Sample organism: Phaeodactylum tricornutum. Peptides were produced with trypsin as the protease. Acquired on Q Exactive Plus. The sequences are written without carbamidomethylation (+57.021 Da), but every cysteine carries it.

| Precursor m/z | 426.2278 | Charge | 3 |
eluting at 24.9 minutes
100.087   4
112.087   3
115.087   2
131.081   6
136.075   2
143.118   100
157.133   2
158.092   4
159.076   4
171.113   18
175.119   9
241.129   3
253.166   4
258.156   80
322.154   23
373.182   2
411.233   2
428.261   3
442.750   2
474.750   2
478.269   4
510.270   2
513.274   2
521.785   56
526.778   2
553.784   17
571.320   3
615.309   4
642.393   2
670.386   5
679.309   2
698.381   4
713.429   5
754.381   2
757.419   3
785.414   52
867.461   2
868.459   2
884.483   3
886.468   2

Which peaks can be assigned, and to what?
immonium R-17 112.087
a2 143.118
y1-17 158.092
b2 171.113
y1 175.119
y2-64 258.156
y2 322.154
y3-64 373.182
int SALR 428.261
y7-64^2 442.750
y7^2 474.750
b9^2 478.269
y8^2 510.270
y9-64^2 521.785
y9^2 553.784
y5-64 615.309
y5 679.309

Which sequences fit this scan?
AVSALRLEDM(+15.99)R
Probability correct: 0.99

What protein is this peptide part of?
Ribulose bisphosphate carboxylase large chain (rbcL, Q9TK52), residues 133 to 143.

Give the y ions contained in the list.
y1, y2, y5, y7, y8 and y9.